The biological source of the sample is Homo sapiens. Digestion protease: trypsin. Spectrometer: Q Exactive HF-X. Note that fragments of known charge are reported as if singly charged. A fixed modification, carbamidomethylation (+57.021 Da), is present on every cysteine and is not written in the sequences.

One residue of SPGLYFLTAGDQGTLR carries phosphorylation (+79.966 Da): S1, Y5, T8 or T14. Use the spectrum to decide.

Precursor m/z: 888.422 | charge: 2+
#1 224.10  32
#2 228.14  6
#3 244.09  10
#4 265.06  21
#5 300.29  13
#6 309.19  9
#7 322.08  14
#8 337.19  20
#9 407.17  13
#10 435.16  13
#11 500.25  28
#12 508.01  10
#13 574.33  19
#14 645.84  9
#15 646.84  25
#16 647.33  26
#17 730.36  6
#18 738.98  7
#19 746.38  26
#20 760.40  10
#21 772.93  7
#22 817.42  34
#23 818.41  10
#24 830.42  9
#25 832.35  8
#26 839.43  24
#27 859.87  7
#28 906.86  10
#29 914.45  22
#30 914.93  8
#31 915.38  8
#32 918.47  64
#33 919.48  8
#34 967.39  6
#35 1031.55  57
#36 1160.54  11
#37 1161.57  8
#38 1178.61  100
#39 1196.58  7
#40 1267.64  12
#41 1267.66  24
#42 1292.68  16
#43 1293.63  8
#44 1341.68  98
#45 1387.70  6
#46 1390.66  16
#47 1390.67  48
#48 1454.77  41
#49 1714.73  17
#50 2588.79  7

Modified at S1: S[+79.9663]PGLYFLTAGDQGTLR. Supporting ion data: b2 at 265.06, y12 at 1341.68 and y13 at 1454.77. Fit: S1, not Y5. Placement on S1 fits y9 at 918.47, y11 at 1178.61 and y12 at 1341.68; placement on T8 does not. The fragment evidence, y9 at 918.47, y11 at 1178.61 and y12 at 1341.68, agrees with S1 but not with T14.

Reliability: 99%
Peak labels:
b3-H3PO4: 224.10
int(DQ): 244.09
b2: 265.06
b3: 322.08
b4-H3PO4: 337.19
a4: 407.17
b4: 435.16
b5-H3PO4: 500.25
y5: 574.33
y7: 746.38
b7-H3PO4: 760.40
y8: 817.42
parent-H3PO4^2+: 839.43
y9: 918.47
y10: 1031.55
y11: 1178.61
y12: 1341.68
b14-H3PO4: 1390.67
y13: 1454.77